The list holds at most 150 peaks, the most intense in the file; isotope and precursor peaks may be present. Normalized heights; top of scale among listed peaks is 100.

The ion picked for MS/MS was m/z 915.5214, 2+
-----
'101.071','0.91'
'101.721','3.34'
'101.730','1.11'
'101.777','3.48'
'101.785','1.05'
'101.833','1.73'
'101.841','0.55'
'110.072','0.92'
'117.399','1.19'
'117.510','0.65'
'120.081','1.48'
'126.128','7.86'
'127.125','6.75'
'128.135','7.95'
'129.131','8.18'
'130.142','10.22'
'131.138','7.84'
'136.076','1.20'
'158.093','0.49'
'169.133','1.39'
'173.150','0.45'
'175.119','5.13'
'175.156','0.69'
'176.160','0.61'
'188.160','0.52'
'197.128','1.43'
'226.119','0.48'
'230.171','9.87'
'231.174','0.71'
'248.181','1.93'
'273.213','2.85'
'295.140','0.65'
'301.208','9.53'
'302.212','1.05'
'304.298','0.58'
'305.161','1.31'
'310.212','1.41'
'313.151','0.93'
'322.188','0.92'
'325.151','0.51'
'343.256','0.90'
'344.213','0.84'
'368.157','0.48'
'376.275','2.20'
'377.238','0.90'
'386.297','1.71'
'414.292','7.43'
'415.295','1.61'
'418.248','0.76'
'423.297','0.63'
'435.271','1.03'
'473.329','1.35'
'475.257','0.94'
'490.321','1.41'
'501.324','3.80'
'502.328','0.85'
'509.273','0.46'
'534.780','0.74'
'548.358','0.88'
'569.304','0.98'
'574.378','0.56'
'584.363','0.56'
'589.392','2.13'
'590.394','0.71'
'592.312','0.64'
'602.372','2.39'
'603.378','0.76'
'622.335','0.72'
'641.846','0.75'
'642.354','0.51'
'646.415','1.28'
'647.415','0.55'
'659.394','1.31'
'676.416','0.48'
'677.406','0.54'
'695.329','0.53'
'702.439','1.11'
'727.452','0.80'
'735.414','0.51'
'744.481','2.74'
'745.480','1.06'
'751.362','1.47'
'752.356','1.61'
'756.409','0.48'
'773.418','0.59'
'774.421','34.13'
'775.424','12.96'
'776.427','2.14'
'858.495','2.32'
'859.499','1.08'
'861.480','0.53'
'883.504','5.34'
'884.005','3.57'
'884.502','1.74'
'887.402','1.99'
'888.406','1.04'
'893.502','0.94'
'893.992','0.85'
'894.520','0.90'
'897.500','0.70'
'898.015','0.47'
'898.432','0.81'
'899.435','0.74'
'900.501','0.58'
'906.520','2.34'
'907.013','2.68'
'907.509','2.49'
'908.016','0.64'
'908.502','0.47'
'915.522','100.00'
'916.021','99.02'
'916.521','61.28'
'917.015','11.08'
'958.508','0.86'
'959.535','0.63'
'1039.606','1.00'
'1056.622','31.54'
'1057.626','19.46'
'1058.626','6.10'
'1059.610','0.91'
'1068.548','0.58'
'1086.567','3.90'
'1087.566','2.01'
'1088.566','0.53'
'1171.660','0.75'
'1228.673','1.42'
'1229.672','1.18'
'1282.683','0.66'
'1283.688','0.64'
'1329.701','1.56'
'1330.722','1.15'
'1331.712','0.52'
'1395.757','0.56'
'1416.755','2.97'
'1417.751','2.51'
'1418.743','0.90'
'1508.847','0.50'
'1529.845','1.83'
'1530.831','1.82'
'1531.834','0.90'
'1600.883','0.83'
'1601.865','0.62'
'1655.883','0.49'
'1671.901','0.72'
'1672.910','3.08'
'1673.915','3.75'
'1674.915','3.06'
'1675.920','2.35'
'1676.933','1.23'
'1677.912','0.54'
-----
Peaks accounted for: 175.119 (y1), 322.188 (y2), 435.271 (y3), 548.358 (y4), 744.481 (y6), 1056.622 (y9), 1171.660 (y10), 1228.673 (y11), 1416.755 (y13), 1529.845 (y14), 301.208 (b1), 414.292 (b2), 501.324 (b3), 602.372 (b4), 659.394 (b5), 774.421 (b6), 958.508 (b8), 1086.567 (b9), 1282.683 (b11), 1395.757 (b12), 1508.847 (b13), 158.093 (y1-NH3), 305.161 (y2-NH3), 418.248 (y3-NH3), 727.452 (y6-NH3), 1039.606 (y9-NH3), 584.363 (b4-H2O), 756.409 (b6-H2O), 1068.548 (b9-H2O), 273.213 (a1), 386.297 (a2), 473.329 (a3), 574.378 (a4), 906.520 (precursor-H2O(2+)), 915.522 (precursor(2+)), 169.133 (internal-PV-CO), 197.128 (internal-PV), 226.119 (internal-QP), 295.140 (internal-PSQ-H2O), 310.212 (internal-PVL), 313.151 (internal-PSQ), 423.297 (internal-PVLL), 509.273 (internal-PSQPV), 101.071 (Q immonium), 120.081 (F immonium), 230.171 (tag ion), 126.128 (reporter), 127.125 (reporter), 128.135 (reporter), 129.131 (reporter), 130.142 (reporter), 131.138 (reporter), 231.174 (tag ion 13C), 302.212 (b1 13C), 415.295 (b2 13C), 502.328 (b3 13C), 603.378 (b4 13C), 745.480 (y6 13C), 775.424 (b6 13C), 776.427 (b6 13C2), 907.013 (precursor-H2O(2+) 13C), 907.509 (precursor-H2O(2+) 13C2), 908.016 (precursor-H2O(2+) 13C3), 916.021 (precursor(2+) 13C), 916.521 (precursor(2+) 13C2), 917.015 (precursor(2+) 13C3), 1057.626 (y9 13C), 1058.626 (y9 13C2), 1087.566 (b9 13C), 1088.566 (b9 13C2), 1229.672 (y11 13C), 1283.688 (b11 13C), 1417.751 (y13 13C), 1418.743 (y13 13C2)
First choice: [TMT6plex]-ALSTGDPSQPVLLFR
Assignment confidence: high, 99%
Elemental formula: C80[13C]4H137N20[15N]O24 | Theoretical neutral mass: 1829.0250 Da | Mass error: +1.8 ppm | Explained intensity: 85% | Cleavages seen: 12 of 14 | From protein: Inosine triphosphate pyrophosphatase (Itpa, D3ZW55) | Location: 119-133 | Species: Rattus norvegicus | Termini: one end was not made by the enzyme | Residues whose order the peaks leave open: P7-S8, P10-V11

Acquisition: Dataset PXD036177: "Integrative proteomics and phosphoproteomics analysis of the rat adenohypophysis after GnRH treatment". Organism of origin: Rattus norvegicus. Conditions of this sample: material: adenohypophysis; multiplexed conditions: negative control and GnRH (gonadorelin) treated. The peptides come from proteins digested with trypsin. Mass spectrometer: Q Exactive HF. Fragmentation method: HCD.